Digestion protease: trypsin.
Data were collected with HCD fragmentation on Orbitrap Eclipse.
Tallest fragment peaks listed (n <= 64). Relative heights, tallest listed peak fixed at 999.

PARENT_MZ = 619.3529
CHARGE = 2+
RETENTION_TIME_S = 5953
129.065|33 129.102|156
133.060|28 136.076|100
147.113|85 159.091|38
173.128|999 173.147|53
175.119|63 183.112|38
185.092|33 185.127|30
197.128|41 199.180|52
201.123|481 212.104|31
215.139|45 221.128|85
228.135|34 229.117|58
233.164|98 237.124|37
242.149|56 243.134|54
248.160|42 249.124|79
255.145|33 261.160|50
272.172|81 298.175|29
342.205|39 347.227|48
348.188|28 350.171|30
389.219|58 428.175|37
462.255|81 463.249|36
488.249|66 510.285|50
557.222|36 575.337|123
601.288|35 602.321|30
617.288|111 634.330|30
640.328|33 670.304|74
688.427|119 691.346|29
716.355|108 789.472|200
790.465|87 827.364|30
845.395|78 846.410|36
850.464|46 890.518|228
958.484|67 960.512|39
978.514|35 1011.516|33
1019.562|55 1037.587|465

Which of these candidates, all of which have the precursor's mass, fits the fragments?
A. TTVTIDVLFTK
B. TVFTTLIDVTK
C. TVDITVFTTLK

TVFTTLIDVTK, labeled B.

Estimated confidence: 99%
Peak identities: 147.113 y1, 248.160 y2, 347.227 y3, 462.255 y4, 575.337 y5, 688.427 y6, 789.472 y7, 890.518 y8, 1037.587 y9, 201.123 b2, 348.188 b3, 129.102 y1-H2O, 510.285 y9-H2O++, 183.112 b2-H2O, 173.128 a2, 197.128 internal-TL-H2O, 215.139 internal-TL, 221.128 internal-FT-CO, 229.117 internal-ID, 249.124 internal-FT, 342.205 internal-LID, 350.171 internal-FTT